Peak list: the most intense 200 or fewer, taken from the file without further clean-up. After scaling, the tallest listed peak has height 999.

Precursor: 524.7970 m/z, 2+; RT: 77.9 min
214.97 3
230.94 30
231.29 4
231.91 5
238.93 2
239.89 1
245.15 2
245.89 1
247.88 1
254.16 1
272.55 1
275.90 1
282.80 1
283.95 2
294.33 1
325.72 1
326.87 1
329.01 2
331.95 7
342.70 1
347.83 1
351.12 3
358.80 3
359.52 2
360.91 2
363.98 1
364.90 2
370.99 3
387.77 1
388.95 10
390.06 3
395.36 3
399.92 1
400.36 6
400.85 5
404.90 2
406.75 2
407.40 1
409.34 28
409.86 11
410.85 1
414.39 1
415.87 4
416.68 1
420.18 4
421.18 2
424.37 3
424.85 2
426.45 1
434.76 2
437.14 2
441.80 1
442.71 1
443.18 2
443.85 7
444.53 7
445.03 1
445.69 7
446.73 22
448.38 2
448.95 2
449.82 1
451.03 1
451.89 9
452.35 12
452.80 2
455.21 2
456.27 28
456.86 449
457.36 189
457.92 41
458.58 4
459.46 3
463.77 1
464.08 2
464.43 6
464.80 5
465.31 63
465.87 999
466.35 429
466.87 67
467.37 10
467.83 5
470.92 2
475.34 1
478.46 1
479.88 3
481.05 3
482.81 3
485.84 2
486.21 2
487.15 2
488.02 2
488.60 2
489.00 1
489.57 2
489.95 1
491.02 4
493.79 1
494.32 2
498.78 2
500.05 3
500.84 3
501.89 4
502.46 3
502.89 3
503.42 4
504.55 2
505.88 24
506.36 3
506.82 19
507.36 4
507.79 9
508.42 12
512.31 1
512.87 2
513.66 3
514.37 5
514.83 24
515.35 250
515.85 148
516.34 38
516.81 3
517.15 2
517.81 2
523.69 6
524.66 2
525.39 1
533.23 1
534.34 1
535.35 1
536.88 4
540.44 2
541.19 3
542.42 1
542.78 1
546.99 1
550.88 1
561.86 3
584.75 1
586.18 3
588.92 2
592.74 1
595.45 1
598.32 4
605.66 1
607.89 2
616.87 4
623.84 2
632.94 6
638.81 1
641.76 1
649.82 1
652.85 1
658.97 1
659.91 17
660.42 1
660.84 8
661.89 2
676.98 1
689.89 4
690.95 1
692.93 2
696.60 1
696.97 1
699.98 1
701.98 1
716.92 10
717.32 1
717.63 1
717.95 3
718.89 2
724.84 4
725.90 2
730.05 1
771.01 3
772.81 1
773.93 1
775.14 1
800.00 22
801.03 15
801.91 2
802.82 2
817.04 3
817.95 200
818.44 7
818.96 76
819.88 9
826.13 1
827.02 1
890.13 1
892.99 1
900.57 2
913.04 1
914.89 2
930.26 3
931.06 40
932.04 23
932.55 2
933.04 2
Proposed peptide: [+229.1629]-EGPFGTLV
Certainty: tentative, 60%
Measured neutral mass: 1047.579 Da
Assigned peaks: 230.94 [y2], 515.35 [prec-H2O^2], 800.00 [b6-H2O], 817.95 [b6], 931.06 [b7], 932.04 [b7 iso1]

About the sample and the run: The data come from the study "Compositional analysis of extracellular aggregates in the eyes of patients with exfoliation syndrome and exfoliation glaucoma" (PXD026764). Sample source (organism): Homo sapiens. Sample details: material: lens capsule; fraction: 21% acetonitrile elution step. Enzymatic digestion was performed using trypsin. Acquisition details: instrument Orbitrap Fusion, fragmentation CID. MS2 resolution: low (0.5 m/z tolerance).